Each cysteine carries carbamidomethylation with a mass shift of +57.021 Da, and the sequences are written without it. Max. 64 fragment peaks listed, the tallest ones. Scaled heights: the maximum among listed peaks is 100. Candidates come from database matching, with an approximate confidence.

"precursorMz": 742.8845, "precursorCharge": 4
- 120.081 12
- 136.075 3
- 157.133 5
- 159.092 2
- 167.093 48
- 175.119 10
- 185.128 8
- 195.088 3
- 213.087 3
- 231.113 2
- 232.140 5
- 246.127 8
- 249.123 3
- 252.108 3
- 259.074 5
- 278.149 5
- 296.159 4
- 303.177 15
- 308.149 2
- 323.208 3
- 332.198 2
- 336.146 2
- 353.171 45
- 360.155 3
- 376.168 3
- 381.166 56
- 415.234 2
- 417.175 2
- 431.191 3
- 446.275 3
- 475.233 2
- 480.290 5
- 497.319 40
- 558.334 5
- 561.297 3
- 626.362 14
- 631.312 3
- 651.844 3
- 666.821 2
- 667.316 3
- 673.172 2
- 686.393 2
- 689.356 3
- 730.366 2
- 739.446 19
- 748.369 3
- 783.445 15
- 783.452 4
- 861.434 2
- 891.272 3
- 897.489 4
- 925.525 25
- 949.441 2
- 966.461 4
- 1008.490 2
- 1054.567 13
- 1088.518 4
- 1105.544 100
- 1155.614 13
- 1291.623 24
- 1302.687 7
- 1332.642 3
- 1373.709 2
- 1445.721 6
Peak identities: 175.119 y1 +R; 558.334 y5; 686.393 y6 +Q; 783.445 y7 +P; 897.489 y8 +N; 1332.642 b11; 666.821 b11^2; 1445.721 b12 +I; 246.127 a2
Candidate: CITELEQHLHAIPPTLAM(ox)NPQAQALR
Reliability: 90%
PTMs: oxidation on M18
Chemical formula: C128H210N38O39S2
Cleavages seen: 7 of 25
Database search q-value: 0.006
Observed mass: 2967.509 Da
Order not shown by the fragments: C1-A11, P13-M18, A22-L25

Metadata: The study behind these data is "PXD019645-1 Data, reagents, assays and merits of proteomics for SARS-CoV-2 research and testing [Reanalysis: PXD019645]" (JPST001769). The enzyme used for digestion was trypsin. Mass spectrometer used: Orbitrap Fusion Lumos.